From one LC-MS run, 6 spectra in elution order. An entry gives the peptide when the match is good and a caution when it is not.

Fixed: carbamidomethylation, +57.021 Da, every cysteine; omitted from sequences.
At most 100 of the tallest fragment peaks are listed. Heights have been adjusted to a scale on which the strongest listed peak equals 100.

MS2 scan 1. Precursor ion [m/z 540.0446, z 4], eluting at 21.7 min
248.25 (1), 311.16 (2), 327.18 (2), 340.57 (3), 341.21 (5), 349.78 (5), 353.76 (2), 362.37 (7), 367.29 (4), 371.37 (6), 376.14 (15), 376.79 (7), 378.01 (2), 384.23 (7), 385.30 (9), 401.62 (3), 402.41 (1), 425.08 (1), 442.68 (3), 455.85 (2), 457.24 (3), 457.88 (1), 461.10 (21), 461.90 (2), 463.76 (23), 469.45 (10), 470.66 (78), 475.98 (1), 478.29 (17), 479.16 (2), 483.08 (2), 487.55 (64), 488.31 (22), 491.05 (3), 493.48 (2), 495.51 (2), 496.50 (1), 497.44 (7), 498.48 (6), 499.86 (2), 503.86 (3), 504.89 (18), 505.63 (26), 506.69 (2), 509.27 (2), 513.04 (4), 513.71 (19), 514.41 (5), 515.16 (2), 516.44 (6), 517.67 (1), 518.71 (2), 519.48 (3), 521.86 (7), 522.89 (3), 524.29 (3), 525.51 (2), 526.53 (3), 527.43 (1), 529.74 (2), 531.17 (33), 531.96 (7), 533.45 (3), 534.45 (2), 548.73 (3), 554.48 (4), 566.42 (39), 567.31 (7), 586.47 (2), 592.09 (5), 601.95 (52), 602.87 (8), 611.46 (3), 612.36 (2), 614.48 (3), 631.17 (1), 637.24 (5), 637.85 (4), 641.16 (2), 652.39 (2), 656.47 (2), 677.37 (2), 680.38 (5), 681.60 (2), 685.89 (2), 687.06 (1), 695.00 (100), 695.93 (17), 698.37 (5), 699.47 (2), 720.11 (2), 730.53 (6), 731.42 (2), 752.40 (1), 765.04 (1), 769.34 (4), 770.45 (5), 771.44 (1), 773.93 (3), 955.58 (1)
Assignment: KAAILNSAN(+0.98)AAAANTTAKPETK - fairly confident, 90%
Mods: deamidation on N9
Molecular formula: C91H157N27O33
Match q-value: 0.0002
Protein's organism: Eubacterium limosum
Order not shown by the fragments: K1-I4, L5-S7, N9-A10, A13-K22
Annotation: 695.00 = y14++; 487.55 = y15+++; 601.95 = y12++ or y5+; 566.42 = y11++; 531.17 = y10++; 463.76 = y14+++; 513.71 = b11++; 504.89 = b11-H2O++; 478.29 = b10++; 376.14 = b8-H2O++; 385.30 = b8++; 384.23 = b4+; 698.37 = b7+; 699.47 = b7+ iso1

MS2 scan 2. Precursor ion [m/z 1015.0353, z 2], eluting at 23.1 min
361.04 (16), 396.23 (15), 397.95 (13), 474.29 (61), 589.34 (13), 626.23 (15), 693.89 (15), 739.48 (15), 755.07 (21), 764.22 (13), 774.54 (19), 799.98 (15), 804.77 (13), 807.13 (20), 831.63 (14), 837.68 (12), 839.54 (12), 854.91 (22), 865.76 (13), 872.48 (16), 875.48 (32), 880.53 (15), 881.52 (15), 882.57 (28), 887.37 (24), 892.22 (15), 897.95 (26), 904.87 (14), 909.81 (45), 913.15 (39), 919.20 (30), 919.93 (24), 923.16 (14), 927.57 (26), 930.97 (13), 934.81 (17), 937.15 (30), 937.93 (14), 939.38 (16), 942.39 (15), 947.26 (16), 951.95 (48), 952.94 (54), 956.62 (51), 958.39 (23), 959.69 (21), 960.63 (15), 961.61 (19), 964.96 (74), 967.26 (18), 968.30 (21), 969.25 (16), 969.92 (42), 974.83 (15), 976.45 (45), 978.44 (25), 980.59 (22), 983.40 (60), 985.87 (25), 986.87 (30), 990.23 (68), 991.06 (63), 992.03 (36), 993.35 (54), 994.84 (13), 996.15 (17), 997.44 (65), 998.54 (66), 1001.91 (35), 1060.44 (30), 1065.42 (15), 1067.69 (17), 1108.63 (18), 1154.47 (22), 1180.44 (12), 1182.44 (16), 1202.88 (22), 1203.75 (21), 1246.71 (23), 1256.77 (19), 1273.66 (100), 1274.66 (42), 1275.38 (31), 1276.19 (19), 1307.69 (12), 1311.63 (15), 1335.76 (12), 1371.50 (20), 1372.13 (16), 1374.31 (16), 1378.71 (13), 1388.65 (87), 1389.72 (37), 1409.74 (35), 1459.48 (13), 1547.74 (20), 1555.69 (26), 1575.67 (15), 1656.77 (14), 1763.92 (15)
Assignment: AAILNSAN(+0.98)AAAANTTAKPETK - tentative, 50% / AAILNSANAAAAN(+0.98)TTAKPETK - tentative, 45%
Protein's organism: Eubacterium limosum
Annotation (top candidate): 1273.66 = y13+; 1388.65 = y14+; 474.29 = y4+; 1274.66 = y13+ iso1; 1389.72 = y14+ iso1; 1409.74 = b16-H2O+; 875.48 = y8+; 1060.44 = y10+; 1555.69 = b17+; 1154.47 = b13+; 774.54 = y7+; 881.52 = b10-NH3+; 1763.92 = b19-H2O+; 880.53 = b10-H2O+

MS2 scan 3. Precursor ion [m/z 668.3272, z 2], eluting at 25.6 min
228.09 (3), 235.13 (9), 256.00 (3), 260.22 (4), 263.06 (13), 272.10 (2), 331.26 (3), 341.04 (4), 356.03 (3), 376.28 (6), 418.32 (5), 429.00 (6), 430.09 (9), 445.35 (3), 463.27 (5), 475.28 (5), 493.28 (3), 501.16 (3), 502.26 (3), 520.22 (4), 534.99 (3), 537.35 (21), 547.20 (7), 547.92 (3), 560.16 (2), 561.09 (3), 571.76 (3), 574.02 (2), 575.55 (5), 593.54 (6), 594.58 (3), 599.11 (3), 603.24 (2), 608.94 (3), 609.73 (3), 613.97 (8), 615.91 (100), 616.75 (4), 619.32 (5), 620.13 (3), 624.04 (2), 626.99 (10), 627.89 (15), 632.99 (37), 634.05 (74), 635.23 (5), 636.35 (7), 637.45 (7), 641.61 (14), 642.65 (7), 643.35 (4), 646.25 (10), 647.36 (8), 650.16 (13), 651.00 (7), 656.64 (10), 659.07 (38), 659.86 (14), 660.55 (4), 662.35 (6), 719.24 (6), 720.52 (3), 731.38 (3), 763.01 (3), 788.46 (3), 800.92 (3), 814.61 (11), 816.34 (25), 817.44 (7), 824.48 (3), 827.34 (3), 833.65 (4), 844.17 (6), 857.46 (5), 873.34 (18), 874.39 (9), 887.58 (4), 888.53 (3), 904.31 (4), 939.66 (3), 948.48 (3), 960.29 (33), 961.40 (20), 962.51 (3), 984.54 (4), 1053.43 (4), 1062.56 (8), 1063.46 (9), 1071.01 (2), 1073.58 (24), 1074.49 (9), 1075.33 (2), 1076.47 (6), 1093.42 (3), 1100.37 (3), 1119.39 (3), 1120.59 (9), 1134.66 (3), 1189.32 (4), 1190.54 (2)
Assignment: VYISGPDNN(+0.98)DLK - leaning, 70% / VYISGPDN(+0.98)NDLK - doubtful, 25%
Annotation (top candidate): 659.07 = precursor-H2O++; 960.29 = y9+; 816.34 = y7+; 1073.58 = y10+; 537.35 = y10++; 961.40 = b9+; 873.34 = y8+; 263.06 = b2+; 235.13 = a2+; 1074.49 = y10+ iso1; 874.39 = y8+ iso1; 817.44 = y7+ iso1; 376.28 = b3+; 719.24 = y6+; 1076.47 = b10+; 463.27 = b4+; 520.22 = b5+; 260.22 = y2+; 962.51 = b9+ iso1

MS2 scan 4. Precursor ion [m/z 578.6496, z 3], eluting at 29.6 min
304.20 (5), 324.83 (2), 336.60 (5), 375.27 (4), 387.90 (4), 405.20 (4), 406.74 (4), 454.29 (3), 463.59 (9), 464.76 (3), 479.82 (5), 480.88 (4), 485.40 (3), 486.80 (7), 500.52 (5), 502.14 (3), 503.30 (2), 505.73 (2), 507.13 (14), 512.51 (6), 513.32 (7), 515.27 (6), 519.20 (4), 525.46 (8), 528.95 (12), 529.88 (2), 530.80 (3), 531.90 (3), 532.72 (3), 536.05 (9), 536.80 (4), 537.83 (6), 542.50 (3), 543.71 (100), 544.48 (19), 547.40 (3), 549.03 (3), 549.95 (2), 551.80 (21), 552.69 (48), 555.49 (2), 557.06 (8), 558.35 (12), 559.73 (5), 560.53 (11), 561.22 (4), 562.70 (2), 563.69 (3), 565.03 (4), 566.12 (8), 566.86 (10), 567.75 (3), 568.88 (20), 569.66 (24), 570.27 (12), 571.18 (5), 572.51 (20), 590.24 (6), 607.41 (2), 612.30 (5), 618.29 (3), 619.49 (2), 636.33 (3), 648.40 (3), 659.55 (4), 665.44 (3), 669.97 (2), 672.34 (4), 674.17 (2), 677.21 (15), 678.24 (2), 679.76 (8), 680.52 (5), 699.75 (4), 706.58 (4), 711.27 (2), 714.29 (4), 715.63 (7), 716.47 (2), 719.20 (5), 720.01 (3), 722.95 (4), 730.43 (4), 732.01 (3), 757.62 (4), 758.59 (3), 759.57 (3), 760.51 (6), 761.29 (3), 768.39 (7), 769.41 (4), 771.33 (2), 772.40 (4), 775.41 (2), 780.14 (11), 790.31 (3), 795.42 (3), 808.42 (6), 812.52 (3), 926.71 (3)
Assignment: TIKNEILLMSSQAER selected as M+1 - confident, 99%
Mods: none
Molecular formula: C73H129N21O25S
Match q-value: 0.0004
Order not shown by the fragments: T1-I2, K3-L7, S11-Q12
Annotation: 677.21 = y6+; 507.13 = y13+++; 528.95 = b9++; 558.35 = a5+; 780.14 = b14++; 463.59 = b8++; 590.24 = y5+; 808.42 = y7+; 304.20 = y2+; 375.27 = y3+; 812.52 = b7+; 678.24 = y6+ iso1

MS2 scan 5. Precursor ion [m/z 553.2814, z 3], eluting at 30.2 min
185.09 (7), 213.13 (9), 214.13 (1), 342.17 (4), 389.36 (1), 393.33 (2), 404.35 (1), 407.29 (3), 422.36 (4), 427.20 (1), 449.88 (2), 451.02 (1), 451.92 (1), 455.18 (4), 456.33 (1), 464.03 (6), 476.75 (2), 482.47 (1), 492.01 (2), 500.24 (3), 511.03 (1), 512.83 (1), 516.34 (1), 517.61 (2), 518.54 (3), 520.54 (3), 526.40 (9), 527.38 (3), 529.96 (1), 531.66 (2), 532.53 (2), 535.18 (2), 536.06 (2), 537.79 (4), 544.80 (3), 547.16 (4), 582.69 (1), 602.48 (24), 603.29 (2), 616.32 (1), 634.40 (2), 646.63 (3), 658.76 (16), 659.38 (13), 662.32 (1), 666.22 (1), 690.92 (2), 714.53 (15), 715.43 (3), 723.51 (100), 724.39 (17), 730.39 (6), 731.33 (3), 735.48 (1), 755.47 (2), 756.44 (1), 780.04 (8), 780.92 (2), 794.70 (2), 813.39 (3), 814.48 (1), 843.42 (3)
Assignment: VLEIN(+0.98)GSHPVFDAMK - fairly confident, 95%
Mods: deamidation on N5
Molecular formula: C74H116N18O23S
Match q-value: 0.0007
Protein's organism: Eubacterium limosum
Order not shown by the fragments: G6-K15
Annotation: 723.51 = y13++; 602.48 = y11++; 658.76 = y12++; 714.53 = b7+ or y13-H2O++; 213.13 = b2+; 780.04 = y14++; 185.09 = a2+; 342.17 = b3+; 455.18 = b4+; 544.80 = y10++; 456.33 = b4+ iso1

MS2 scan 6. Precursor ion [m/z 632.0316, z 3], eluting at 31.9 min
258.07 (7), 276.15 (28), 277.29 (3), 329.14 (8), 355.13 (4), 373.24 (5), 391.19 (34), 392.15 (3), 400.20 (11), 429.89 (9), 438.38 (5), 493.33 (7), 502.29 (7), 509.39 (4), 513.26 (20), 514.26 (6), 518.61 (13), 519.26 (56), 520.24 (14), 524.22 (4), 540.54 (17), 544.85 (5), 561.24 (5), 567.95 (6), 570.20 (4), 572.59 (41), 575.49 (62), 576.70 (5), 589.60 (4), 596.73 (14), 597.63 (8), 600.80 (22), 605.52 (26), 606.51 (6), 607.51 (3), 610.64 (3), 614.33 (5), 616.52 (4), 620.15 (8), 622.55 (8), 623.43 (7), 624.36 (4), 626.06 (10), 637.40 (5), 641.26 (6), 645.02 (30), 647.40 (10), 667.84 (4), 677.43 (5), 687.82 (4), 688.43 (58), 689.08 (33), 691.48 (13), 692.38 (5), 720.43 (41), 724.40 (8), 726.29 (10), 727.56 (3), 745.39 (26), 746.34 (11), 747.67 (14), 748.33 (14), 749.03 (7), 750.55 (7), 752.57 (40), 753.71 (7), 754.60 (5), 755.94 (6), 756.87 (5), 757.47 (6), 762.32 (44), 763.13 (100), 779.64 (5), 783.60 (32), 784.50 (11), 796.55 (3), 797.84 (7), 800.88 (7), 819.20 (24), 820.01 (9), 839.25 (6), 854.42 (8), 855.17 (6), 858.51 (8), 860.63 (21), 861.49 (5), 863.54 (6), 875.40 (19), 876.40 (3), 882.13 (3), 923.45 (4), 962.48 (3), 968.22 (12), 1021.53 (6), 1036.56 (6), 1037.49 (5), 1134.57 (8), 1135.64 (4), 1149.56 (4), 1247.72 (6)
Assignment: DAAAALKPGQILLLQN(+0.98)TR - fairly confident, 95%
Mods: deamidation on N16
Molecular formula: C83H144N24O26
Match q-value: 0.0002
Protein's organism: Eubacterium limosum
Order not shown by the fragments: D1-A2, P8-Q10
Annotation: 575.49 = b12++; 688.43 = b14++; 519.26 = y4+; 720.43 = b8-H2O+; 752.57 = b15++; 391.19 = y3+; 783.60 = y14++; 276.15 = y2+; 745.39 = y6+; 819.20 = y15++; 860.63 = b17++; 513.26 = b6+; 748.33 = y13++; 520.24 = y4+ iso1; 518.61 = b11++; 691.48 = y12++; 746.34 = y6+ iso1; 400.20 = b5+; 626.06 = precursor-H2O+++; 429.89 = y7++; 854.42 = y16++; 329.14 = b4+; 858.51 = y7+; 258.07 = b3+; 641.26 = b7+; 1036.56 = b11+; 514.26 = b6+ iso1; 614.33 = y5-H2O+; 1037.49 = b11+ iso1; 1149.56 = b12+; 923.45 = b10+; 392.15 = y3+ iso1

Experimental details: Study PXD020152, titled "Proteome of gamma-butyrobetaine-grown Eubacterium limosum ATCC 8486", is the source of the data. Organism(s): Eubacterium limosum. Experimental condition: strain: ATCC 8486; genome: CP019962.1; material: cells; treatment: gamma-butyrobetaine as growth substrate; dose: 50 mM; medium: defined anaerobic low salt medium. The digestion used trypsin. Spectra were acquired on Orbitrap Fusion. Low-resolution MS/MS; allow 0.5 m/z on fragment masses.